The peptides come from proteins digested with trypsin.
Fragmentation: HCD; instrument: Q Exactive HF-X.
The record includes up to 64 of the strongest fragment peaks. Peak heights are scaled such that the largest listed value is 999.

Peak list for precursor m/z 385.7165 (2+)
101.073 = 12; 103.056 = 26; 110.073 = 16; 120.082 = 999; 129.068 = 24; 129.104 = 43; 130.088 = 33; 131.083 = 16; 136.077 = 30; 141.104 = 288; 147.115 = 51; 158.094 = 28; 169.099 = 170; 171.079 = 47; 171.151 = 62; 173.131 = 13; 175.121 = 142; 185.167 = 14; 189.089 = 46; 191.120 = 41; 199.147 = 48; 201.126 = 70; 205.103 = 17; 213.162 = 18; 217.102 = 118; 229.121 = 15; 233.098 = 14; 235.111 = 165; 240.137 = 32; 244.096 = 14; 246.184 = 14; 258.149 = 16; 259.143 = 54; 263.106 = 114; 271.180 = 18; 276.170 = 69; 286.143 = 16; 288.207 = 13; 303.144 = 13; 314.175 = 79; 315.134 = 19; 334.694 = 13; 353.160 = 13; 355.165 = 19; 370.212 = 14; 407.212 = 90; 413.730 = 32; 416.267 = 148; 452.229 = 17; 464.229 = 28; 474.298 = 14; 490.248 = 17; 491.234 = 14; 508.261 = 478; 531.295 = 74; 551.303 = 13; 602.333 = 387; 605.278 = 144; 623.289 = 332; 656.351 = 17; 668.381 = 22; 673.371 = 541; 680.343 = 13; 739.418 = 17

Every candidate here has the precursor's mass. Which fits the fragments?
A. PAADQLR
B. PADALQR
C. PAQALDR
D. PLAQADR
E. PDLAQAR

Selected: A, PAADQLR.

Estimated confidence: firm, 99%
Interpreted peaks: y6 673.371, y5 602.333, a2 141.104, b2 169.099, y3 416.267, y1 175.121, y4 531.295, b3 240.137, y1-17 158.094, b4 355.165, ADQ internal 315.134, y2-17 271.180, y6-17 656.351, y2 288.207, immonium Q 101.073